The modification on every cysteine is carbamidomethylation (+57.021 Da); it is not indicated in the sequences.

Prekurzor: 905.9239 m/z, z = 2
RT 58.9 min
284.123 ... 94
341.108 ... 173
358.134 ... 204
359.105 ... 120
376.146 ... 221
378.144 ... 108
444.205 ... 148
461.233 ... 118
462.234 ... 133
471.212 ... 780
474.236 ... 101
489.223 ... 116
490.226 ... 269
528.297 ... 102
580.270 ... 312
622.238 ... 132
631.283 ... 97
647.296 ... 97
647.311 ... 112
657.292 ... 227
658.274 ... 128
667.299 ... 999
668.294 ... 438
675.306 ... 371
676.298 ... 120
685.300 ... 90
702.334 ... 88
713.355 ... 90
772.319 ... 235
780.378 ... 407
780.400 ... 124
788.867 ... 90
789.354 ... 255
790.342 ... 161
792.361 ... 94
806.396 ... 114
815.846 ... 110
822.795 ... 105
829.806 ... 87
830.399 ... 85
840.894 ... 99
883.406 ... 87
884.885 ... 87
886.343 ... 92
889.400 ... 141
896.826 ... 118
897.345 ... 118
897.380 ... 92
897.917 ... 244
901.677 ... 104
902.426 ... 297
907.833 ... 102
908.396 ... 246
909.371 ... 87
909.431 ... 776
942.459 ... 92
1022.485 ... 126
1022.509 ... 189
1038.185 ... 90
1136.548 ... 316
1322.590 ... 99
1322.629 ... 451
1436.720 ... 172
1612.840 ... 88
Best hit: NSSSIWNLELSGNDFK (99%)
Mods: none
Chemical formula: C79H119N21O28
Precursor mass error: -11.1 ppm
Cleavages seen: 8 of 15
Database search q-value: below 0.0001
Fragment annotation: 667.299 y6, 471.212 b5-H2O, 909.431 y8, 1322.629 y11, 780.378 y7, 675.306 b6, 1136.548 y10, 580.270 y5, 902.426 b8, 789.354 b7, 772.319 b7-NH3, 657.292 b6-H2O, 376.146 b4, 358.134 b4-H2O, 1022.509 y9, 658.274 b6-NH3, 461.233 a5, 489.223 b5, 647.311 a6

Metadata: The sample: organism: Macaca fascicularis; material: sperm. Cleavage enzyme: trypsin. Which instrument? timsTOF Pro.